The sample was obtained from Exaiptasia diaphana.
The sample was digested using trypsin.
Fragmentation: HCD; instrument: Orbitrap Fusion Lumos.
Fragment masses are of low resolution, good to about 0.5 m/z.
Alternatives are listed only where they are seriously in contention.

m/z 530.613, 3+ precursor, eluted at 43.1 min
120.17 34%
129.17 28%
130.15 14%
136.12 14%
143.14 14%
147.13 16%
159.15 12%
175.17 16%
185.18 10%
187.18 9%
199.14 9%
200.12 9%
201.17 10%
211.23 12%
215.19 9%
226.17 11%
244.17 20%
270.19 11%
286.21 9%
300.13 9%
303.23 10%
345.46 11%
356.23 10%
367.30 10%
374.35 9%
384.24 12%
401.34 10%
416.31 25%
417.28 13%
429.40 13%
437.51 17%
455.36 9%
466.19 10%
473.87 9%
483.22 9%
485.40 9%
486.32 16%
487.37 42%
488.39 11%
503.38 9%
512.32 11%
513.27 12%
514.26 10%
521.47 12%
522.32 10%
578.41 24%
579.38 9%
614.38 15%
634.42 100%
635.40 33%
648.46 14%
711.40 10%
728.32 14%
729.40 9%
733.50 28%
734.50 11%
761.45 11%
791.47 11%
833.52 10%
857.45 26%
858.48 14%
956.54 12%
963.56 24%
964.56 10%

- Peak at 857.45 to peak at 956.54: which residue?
  Gap: 99.09 | Match: valine (V) | Residue mass: 99.07

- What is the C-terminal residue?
  Arginine (R).

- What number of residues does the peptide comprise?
  A total of 13 residues.

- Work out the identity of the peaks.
  634.42 y5
487.37 y4
120.17 Imm-F
635.40 y5 M+1
733.50 y6
857.45 b7
416.31 y3
244.17 b2
175.17 y1
486.32 b4
614.38 b5
728.32 b6
858.48 b7 M+1
429.40 b7^2+
956.54 b8
488.39 y4 M+1
226.17 b2-18
734.50 y6 M+1
367.30 y6^2+
303.23 y2
187.18 b3^2+
286.21 y2-17
729.40 b6 M+1

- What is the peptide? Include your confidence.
  KDELQNEVFALQR
Probability: 0.99
Next best: none